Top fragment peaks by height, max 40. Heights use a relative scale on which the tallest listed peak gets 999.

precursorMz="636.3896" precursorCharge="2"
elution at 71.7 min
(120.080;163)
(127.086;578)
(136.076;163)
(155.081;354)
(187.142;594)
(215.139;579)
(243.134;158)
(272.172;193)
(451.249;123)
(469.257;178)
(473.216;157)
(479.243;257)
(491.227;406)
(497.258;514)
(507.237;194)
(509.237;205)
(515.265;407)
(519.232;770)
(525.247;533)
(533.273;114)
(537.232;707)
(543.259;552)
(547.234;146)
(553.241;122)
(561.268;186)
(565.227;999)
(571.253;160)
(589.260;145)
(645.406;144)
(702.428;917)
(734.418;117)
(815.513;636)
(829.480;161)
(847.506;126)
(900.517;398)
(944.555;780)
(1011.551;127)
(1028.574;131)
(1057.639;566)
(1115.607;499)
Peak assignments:
272.172 → y2 +PR
645.406 → y5 +FII
702.428 → y6 +G
815.513 → y7 +L
944.555 → y8 +E
1057.639 → y9 +I
215.139 → b2 +TL
187.142 → a2
120.080 → immonium F
Rank 1: TLIELGFIIPR
Assignment confidence: 0.99
Modified residues: none; Mass error: -0.2 ppm; Bonds covered: 6 of 10; Order not shown by the fragments: T1-L2, F7-I9, P10-R11

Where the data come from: Protein cleavage by trypsin.